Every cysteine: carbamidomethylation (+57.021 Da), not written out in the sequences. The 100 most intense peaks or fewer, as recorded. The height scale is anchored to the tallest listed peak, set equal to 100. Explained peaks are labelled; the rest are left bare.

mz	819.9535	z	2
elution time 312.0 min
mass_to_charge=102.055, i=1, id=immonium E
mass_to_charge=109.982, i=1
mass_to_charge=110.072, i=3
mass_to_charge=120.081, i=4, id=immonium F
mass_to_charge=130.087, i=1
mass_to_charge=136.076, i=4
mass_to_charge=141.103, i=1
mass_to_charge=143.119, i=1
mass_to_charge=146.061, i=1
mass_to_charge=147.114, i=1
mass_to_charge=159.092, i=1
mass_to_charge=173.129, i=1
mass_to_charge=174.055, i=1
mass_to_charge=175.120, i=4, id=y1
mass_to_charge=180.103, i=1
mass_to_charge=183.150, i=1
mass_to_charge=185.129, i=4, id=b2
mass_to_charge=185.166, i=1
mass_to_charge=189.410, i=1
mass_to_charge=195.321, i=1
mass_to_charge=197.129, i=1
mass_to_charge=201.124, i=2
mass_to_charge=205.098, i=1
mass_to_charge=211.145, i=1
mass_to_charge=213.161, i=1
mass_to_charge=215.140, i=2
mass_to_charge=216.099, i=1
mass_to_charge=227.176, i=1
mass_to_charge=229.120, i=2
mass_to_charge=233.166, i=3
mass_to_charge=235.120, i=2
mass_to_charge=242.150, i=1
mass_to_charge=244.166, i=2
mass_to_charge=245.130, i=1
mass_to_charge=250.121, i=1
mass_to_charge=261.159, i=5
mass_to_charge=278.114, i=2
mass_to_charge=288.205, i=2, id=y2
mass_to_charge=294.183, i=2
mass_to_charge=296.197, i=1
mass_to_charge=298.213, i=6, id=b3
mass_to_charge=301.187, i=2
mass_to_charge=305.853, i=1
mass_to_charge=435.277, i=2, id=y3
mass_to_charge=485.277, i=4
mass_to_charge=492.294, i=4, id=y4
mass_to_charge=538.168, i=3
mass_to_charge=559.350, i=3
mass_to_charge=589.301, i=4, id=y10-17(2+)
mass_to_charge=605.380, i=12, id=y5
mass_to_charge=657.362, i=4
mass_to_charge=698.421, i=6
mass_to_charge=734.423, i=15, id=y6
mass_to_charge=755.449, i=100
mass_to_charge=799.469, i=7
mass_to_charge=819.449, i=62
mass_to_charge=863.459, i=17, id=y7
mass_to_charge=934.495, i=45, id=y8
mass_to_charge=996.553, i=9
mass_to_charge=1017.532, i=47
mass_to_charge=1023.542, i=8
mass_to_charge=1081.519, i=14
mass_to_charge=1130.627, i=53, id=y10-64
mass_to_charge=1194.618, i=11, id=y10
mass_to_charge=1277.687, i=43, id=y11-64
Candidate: ALLFLM[+15.9949]AEEIGFLR
Match probability: 99%
Runners-up: none close
Calculated mass: 1637.8851 Da | Backbone bonds with an ion: 11 of 13 | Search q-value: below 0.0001 | Species: Toxoplasma gondii | Observed mass: 1637.892 Da

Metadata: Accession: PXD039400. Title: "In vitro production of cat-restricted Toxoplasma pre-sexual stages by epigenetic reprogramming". Species listed for the study: Homo sapiens and Toxoplasma gondii RH. The sample: strain: RH AP2XII-1 mAID / AP2XI-2 mAID; material: infected human foreskin fibroblast cells; genotype: AP2XII-1 and AP2XI-2 conditional double knockdown (auxin-inducible degron); treatment: indole-3-acetic acid (AP2 depletion); time: 48 h; medium: DMEM with 10% fetal bovine serum. Enzyme: trypsin. Instrument = Q Exactive HF.